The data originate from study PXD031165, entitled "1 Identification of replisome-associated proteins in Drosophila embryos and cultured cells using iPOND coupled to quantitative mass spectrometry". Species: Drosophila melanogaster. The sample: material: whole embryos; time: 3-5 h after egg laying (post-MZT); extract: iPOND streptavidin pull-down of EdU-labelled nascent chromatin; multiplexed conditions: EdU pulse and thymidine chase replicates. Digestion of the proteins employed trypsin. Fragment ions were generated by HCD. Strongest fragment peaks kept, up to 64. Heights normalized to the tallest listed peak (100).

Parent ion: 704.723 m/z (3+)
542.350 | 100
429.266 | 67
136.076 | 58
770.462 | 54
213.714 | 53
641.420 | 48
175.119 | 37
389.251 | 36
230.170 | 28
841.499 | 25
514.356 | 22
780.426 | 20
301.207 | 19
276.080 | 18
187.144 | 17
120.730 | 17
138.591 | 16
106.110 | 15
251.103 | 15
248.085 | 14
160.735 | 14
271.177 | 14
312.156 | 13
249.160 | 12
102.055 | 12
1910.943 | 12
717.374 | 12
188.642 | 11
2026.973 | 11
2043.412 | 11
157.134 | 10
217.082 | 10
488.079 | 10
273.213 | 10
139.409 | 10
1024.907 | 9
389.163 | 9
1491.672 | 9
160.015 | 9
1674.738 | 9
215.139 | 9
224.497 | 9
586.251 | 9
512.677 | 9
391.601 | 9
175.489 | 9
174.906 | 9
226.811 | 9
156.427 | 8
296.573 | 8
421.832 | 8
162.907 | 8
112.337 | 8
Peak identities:
175.119 y1
389.251 y3
780.426 y6
301.207 b1
429.266 b2
542.350 b3
641.420 b4
770.462 b5
841.499 b6
271.177 y2-NH3
273.213 a1
514.356 a3
187.144 int TL-CO
215.139 int TL
217.082 int DT
251.103 int SY
102.055 imm(E)
136.076 imm(Y)
230.170 intact tag
Best hit: [+229.1629]-AQLVEAIQSYYIDTLR, 0.99
Mods: a TMT 6/10/11-plex tag on the N-terminus
Formula: C93[13C]4H155N22[15N]O29
Theoretical neutral mass: 2111.1466 Da
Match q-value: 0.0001
From protein: Ecdysone receptor (EcR, P34021)
Location: 579-594
Organism: Drosophila melanogaster
Neutral mass: 2111.147 Da